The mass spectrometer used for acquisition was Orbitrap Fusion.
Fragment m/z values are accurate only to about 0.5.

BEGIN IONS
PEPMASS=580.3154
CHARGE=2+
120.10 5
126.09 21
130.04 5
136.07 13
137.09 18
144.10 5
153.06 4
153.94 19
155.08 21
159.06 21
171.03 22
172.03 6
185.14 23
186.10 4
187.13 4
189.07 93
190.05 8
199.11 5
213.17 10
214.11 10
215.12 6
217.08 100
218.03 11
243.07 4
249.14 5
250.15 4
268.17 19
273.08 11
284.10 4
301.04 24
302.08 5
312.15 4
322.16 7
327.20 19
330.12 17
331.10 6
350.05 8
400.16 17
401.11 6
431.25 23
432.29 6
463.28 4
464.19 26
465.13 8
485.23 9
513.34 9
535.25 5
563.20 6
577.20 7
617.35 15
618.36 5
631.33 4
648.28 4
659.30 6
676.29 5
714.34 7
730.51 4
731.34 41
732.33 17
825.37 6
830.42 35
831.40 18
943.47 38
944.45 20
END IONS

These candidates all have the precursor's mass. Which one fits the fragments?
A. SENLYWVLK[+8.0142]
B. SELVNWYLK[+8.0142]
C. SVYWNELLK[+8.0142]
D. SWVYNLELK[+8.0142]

B - SELVNWYLK[+8.0142].

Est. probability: 99%
What each peak is:
155.08: y1
268.17: y2
431.25: y3
617.35: y4
731.34: y5
830.42: y6
943.47: y7
217.08: b2
330.12: b3
137.09: y1-H2O
714.34: y5-NH3
199.11: b2-H2O
312.15: b3-H2O
189.07: a2
136.07: imm(Y)
159.06: imm(W)
432.29: y3 M+1
618.36: y4 M+1
732.33: y5 M+1
831.40: y6 M+1
944.45: y7 M+1